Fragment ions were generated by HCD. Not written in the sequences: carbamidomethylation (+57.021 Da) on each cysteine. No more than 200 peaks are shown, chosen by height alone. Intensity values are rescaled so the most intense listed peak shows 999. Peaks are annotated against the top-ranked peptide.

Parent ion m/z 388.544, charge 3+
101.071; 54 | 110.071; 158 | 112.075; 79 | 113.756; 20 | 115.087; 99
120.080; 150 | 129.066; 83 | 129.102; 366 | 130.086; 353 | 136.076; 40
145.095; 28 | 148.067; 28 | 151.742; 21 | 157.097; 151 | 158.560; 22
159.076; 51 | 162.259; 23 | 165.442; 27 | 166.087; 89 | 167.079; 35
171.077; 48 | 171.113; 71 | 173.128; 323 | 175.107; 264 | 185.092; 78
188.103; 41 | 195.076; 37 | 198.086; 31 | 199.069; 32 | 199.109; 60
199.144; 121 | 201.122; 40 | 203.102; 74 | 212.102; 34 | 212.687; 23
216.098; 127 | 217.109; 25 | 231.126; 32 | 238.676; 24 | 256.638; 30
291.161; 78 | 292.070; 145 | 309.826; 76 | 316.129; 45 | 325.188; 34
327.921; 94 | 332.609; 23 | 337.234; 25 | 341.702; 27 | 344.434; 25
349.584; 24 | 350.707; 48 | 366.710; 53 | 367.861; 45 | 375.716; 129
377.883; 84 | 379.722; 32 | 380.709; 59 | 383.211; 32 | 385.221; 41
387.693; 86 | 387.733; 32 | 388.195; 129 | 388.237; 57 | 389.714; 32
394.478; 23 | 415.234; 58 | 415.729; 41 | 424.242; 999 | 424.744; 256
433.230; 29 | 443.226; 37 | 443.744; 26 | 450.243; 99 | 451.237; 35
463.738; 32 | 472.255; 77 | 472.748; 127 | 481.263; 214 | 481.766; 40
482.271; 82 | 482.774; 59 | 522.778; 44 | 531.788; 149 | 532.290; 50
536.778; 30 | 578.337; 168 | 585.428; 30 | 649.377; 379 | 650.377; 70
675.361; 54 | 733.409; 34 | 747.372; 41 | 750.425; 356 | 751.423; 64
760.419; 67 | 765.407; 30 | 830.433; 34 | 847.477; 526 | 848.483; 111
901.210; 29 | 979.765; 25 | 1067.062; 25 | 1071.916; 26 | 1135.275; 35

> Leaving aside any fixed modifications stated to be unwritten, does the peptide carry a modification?
No modification to report.

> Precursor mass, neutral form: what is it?
From (m/z − 1.00728) × 3 we get 1162.610 Da.

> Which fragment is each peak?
{"166.087": "y1 +F", "450.243": "y3 +RQ", "578.337": "y4 +K", "649.377": "y5 +A", "325.188": "y5++", "750.425": "y6 +T", "375.716": "y6++", "847.477": "y7 +P", "424.242": "y7++", "481.263": "y8++ +N", "531.788": "y9++ +T", "203.102": "b2 +TT", "366.710": "y6-H2O++", "415.234": "y7-H2O++", "415.729": "y7-NH3++", "472.255": "y8-H2O++", "472.748": "y8-NH3++", "522.778": "y9-H2O++", "185.092": "b2-H2O", "175.107": "a2", "171.113": "internal PT-CO", "188.103": "internal TN-CO", "198.086": "internal TN-H2O", "199.109": "internal PT", "212.102": "internal NP", "216.098": "internal TN", "101.071": "imm. Q", "120.080": "imm. F", "424.744": "y7++ iso1", "481.766": "y8++ iso1", "532.290": "y9++ iso1", "650.377": "y5 iso1", "751.423": "y6 iso1", "848.483": "y7 iso1"}

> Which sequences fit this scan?
* TTNPTAKRQF (confidence 99%)

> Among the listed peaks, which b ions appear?
b2.

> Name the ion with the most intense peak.
m/z 424.242 is labelled y7++, which refers to the last 7 residues (PTAKRQF), charge 2+.

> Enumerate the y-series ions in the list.
y1, y3, y4, y5, y6, y7, y8 and y9.